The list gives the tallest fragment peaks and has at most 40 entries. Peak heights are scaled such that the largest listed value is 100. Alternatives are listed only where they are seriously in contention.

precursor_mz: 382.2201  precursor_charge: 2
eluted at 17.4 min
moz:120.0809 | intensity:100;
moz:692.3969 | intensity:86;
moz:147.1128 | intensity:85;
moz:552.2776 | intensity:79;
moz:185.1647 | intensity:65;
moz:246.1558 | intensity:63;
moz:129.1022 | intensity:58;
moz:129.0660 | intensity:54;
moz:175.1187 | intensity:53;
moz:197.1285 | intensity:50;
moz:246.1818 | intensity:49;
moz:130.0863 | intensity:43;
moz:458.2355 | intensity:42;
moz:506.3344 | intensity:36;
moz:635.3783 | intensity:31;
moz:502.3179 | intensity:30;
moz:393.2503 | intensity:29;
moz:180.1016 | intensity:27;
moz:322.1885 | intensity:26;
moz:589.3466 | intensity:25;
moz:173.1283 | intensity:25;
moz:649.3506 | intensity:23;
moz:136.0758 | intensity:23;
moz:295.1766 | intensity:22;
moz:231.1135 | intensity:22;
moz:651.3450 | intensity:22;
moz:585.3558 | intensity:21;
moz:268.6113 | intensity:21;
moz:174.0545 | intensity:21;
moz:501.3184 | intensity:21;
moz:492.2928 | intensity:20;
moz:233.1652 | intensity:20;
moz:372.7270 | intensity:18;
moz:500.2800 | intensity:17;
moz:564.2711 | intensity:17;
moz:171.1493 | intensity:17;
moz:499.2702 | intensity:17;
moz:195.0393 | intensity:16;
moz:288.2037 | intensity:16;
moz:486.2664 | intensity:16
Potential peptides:
#1 AGEIFVK, 0.90
#2 GAELVFK, 0.10
The evidence is split between these peptides.
Modified residues: none
Elemental formula: C36H58N8O10
Precursor mass error: -2.5 ppm
Bonds covered: 6 of 6
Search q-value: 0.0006
Precursor neutral mass: 762.426 Da
Order not fixed by the main ion series: none
Assigned peaks (top candidate): 120.0809 imm. F; 129.0660 b2; 129.1022 y1-H2O; 130.0863 y1-NH3; 147.1128 y1; 246.1818 y2; 393.2503 y3; 506.3344 y4; 635.3783 y5; 692.3969 y6

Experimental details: Proteolysis: trypsin. For these spectra the fragmentation method was HCD.